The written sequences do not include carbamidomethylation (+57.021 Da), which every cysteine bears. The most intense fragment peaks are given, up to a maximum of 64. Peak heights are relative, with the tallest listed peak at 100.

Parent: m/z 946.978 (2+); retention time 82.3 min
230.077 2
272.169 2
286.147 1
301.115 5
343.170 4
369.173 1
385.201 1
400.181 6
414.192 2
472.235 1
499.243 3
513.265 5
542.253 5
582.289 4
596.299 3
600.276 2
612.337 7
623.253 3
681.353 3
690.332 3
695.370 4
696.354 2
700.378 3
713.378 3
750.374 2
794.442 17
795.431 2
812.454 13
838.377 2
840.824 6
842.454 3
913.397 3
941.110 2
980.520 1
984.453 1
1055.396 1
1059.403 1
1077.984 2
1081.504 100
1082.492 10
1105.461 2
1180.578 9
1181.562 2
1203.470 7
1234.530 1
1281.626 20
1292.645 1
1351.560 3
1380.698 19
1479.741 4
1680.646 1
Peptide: INDAVVTVPAYFNDAQR, 90%
Modifications: none; Elemental formula: C84H129N23O27; Calculated monoisotopic mass: 1891.9428 Da; Matched intensity: 73%; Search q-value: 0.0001; Measured neutral mass: 1891.941 Da; Order not shown by the fragments: I1-A4, A10-R17
Fragment matches:
230.077 2 internal ND
272.169 2 ?
286.147 1 y2-NH3
301.115 5 internal NDA
343.170 4 ?
369.173 1 ?
385.201 1 ?
400.181 6 internal NDAV
414.192 2 b4
472.235 1 ?
499.243 3 ?
513.265 5 b5
542.253 5 ?
582.289 4 y10-NH3++
596.299 3 ?
600.276 2 ?
612.337 7 b6
623.253 3 ?
681.353 3 ?
690.332 3 ?
695.370 4 b7-H2O
696.354 2 b7-NH3
700.378 3 ?
713.378 3 b7
750.374 2 ?
794.442 17 b8-H2O
795.431 2 b8-NH3
812.454 13 b8
838.377 2 ?
840.824 6 ?
842.454 3 ?
913.397 3 ?
941.110 2 ?
980.520 1 ?
984.453 1 y8
1055.396 1 ?
1059.403 1 ?
1077.984 2 ?
1081.504 100 y9
1082.492 10 ?
1105.461 2 ?
1180.578 9 y10
1181.562 2 ?
1203.470 7 ?
1234.530 1 ?
1281.626 20 y11
1292.645 1 ?
1351.560 3 ?
1380.698 19 y12
1479.741 4 y13
1680.646 1 ?

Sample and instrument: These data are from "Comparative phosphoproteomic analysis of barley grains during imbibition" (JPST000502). The study asks how after-ripening, which reduces grain dormancy, changes phosphosignaling in barley embryos during water imbibition. Freshly harvested and after-ripened half-grains were imbibed for 0, 1, 3 and 10 h, and the phosphoproteomes of the dissected embryos were compared. Experimental condition: organism: Hordeum vulgare; strain: Golden Promise; material: embryo; extract: phosphopeptide enrichment (HAMMOC, titania). Digestion was done with trypsin. The peptides were measured on TripleTOF 5600.